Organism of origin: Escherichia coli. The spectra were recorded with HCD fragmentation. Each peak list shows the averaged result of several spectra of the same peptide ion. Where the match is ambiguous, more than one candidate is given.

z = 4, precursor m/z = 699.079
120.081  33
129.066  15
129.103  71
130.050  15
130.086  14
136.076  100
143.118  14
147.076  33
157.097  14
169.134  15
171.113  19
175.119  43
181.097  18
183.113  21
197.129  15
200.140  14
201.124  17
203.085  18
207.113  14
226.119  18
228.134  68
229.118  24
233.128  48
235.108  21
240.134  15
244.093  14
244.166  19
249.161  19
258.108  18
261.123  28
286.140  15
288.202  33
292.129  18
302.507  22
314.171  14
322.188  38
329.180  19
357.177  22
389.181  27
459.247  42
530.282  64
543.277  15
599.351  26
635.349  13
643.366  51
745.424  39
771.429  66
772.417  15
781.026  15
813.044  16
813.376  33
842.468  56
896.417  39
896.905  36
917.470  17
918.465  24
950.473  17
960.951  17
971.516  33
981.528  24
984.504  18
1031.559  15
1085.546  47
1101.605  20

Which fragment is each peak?
175.119 y1 +R, 322.188 y2 +F, 459.247 y3 +H, 530.282 y4 +A, 643.366 y5 +L, 771.429 y6 +Q, 842.468 y7 +A, 971.516 y8 +E, 1085.546 y9 +N, 543.277 y9^2, 896.417 y15^2, 813.044 y20^3, 129.066 b2 +AG, 228.134 b3 +V, 357.177 b4 +E, 200.140 a3, 329.180 a4, 129.103 int(GV-28), 157.097 int(GV), 201.124 int(VE-28), 229.118 int(VE), 233.128 int(PY-28), 244.093 int(NE), 258.108 int(QE), 261.123 int(PY), 286.140 int(GVE), 292.129 int(YQ), 389.181 int(PYQ), 120.081 F immonium, 136.076 Y immonium, 813.376 y20^3 M+1, 896.905 y15^2 M+1

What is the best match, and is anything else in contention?
AGVEPYQEKPGEEYMNEAQLAHFR - 0.99

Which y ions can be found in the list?
y1, y2, y3, y4, y5, y6, y7, y8, y9, y15 and y20.

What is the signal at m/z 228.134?
The m/z 228.134 peak is b3, meaning the first 3 residues (AGV), charge 1+.

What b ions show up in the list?
b2, b3 and b4.

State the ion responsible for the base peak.
mz=136.076; ion=Y immonium; description=the immonium ion of tyrosine